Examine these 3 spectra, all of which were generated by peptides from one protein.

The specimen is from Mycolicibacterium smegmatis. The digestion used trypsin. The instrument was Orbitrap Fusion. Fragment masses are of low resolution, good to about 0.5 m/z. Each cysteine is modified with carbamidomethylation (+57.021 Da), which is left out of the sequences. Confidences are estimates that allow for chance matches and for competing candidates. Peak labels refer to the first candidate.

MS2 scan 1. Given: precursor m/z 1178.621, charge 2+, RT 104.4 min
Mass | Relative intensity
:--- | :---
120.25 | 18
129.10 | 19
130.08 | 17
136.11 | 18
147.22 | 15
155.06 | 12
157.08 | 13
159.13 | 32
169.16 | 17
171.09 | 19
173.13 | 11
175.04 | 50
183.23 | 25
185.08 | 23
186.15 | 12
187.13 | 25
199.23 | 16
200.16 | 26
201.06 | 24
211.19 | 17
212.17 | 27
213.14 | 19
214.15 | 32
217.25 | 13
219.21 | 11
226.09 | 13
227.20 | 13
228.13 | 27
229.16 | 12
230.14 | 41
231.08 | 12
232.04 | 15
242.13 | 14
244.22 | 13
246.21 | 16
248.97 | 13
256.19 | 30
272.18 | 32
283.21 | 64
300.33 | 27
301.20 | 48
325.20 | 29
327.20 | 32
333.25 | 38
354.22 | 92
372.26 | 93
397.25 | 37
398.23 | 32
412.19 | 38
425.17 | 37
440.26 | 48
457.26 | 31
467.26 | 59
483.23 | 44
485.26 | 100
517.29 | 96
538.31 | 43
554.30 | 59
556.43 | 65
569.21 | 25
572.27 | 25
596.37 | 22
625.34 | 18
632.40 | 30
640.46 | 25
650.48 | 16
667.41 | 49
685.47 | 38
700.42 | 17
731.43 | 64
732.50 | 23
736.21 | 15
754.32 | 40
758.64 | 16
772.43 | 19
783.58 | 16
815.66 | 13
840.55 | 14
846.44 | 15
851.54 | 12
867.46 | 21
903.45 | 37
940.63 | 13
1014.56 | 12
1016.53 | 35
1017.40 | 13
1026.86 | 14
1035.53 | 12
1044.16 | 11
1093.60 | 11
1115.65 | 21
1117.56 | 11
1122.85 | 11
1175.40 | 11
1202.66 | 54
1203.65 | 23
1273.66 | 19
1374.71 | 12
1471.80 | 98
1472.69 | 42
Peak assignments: 175.04 = y1, 246.21 = y2, 333.25 = y3, 517.29 = y5, 632.40 = y6, 731.43 = y7, 846.44 = y8, 903.45 = y9, 1016.53 = y10, 1115.65 = y11, 1202.66 = y12, 1273.66 = y13, 1374.71 = y14, 1471.80 = y15, 159.13 = b2, 230.14 = b3, 301.20 = b4, 372.26 = b5, 485.26 = b6, 556.43 = b7, 685.47 = b8, 772.43 = b9, 157.08 = y1-H2O, 228.13 = y2-H2O, 212.17 = b3-H2O, 283.21 = b4-H2O, 354.22 = b5-H2O, 467.26 = b6-H2O, 538.31 = b7-H2O, 667.41 = b8-H2O, 754.32 = b9-H2O, 867.46 = b10-H2O, 457.26 = a6, 732.50 = y7 isotope, 1017.40 = y10 isotope, 1203.65 = y12 isotope, 1472.69 = y15 isotope
Leading candidate: SAAAALAESLPTASVLGDVDALSAR (confidence 99%)

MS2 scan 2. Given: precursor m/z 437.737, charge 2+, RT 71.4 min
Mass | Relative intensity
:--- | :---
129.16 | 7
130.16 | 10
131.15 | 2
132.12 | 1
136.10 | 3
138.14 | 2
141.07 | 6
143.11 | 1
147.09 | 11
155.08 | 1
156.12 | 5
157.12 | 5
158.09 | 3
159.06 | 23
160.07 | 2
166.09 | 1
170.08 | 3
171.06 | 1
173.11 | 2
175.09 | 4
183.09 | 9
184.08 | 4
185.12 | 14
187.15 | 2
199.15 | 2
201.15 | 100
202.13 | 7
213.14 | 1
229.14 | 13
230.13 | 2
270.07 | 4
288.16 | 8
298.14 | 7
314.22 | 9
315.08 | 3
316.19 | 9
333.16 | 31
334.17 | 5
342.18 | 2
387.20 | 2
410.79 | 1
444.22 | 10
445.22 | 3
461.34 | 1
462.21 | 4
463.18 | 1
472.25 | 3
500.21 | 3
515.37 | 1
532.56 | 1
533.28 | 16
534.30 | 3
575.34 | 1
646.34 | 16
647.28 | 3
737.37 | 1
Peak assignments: 147.09 = y1, 333.16 = y2, 462.21 = y3, 533.28 = y4, 646.34 = y5, 229.14 = b2, 129.16 = y1-H2O, 130.16 = y1-NH3, 316.19 = y2-NH3, 444.22 = y3-H2O, 201.15 = a2, 314.22 = a3, 159.06 = W immonium, 463.18 = y3 isotope, 534.30 = y4 isotope, 647.28 = y5 isotope
Leading candidate: DLLAEWK (confidence 99%)

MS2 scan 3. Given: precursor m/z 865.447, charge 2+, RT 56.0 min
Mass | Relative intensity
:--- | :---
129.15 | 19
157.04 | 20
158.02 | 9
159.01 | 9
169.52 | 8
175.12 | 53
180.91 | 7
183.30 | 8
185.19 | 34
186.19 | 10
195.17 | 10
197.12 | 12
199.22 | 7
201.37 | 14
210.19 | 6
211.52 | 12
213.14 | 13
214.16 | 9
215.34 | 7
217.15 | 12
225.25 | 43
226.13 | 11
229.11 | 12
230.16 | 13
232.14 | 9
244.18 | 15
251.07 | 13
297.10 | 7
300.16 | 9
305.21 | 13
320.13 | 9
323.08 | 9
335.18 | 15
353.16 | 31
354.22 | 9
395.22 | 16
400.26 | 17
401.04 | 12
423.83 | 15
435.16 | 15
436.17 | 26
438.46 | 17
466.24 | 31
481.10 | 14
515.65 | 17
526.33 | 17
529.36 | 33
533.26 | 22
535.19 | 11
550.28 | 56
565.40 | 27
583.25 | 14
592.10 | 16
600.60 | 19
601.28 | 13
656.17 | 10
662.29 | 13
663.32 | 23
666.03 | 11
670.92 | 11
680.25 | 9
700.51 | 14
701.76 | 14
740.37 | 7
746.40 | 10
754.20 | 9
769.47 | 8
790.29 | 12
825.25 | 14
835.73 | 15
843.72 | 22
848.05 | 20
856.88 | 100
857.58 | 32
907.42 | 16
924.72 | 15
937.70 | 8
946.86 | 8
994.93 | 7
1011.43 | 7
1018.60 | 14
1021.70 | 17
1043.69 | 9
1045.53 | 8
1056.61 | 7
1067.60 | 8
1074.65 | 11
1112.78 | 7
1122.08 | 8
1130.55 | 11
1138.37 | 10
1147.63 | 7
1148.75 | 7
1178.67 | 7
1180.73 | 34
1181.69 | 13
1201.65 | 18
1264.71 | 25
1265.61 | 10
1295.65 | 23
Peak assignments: 175.12 = y1, 601.28 = y5, 700.51 = y6, 466.24 = y8++, 1067.60 = y9, 1180.73 = y10, 320.13 = b2, 435.16 = b3, 550.28 = b4, 663.32 = b5, 400.26 = y3-NH3, 533.26 = b4-NH3, 129.15 = a1, 1295.65 = y11 or b11-H2O, 856.88 = parent-H2O++, 1181.69 = y10 isotope
Leading candidate: RYDDLHTEVALLER (confidence 99%)

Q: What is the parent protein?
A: Uncharacterized protein MSMEG_2731/MSMEI_2664 (MSMEG_2731, A0QVX6).

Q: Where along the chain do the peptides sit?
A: RYDDLHTEVALLER (97-110), SAAAALAESLPTASVLGDVDALSAR (124-148), DLLAEWK (281-287).

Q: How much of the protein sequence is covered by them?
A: 10% of the sequence (46 out of 454 residues).